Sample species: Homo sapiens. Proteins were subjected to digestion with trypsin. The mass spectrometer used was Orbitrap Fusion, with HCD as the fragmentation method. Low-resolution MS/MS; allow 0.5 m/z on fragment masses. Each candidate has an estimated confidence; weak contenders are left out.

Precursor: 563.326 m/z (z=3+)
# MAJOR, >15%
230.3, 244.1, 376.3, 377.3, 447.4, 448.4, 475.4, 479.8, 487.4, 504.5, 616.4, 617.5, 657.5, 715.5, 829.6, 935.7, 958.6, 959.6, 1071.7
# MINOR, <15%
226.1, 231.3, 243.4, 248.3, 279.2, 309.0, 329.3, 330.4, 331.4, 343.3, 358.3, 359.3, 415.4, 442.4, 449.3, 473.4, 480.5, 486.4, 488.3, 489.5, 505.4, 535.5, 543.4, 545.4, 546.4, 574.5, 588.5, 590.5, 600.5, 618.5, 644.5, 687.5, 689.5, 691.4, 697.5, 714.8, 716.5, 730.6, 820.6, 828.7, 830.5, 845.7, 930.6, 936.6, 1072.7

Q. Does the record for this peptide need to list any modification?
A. Yes, as follows: a TMT 6/10/11-plex tag on the N-terminus and a TMT 6/10/11-plex tag on K10.

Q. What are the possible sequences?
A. {"[TMT6plex]-EQEVNELLQK[TMT6plex]": "99%"}

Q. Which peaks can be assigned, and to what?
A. y1 (376.3), y2 (504.5), y3 (617.5), y4 (730.6), b1 (359.3), b3 (616.4), b4 (715.5), b5 (829.6), b5^2+ (415.4), b6 (958.6), b6^2+ (479.8), b7 (1071.7), y2-H2O (486.4), y3-NH3 (600.5), b4-H2O (697.5), a1 (331.4), a3 (588.5), a4 (687.5), b2 or y6^2+ (487.4), y1 M+1 (377.3), y2 M+1 (505.4), y3 M+1 (618.5), b4 M+1 (716.5), b5 M+1 (830.5), b6 M+1 (959.6)

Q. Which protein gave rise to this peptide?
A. Ankycorbin (RAI14, Q9P0K7), residues 846 to 855.

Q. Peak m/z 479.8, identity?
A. m/z 479.8, ion b6^2+, the first 6 residues (EQEVNE), charge 2+.

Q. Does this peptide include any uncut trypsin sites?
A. None present.

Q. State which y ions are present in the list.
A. y1, y2, y3 and y4.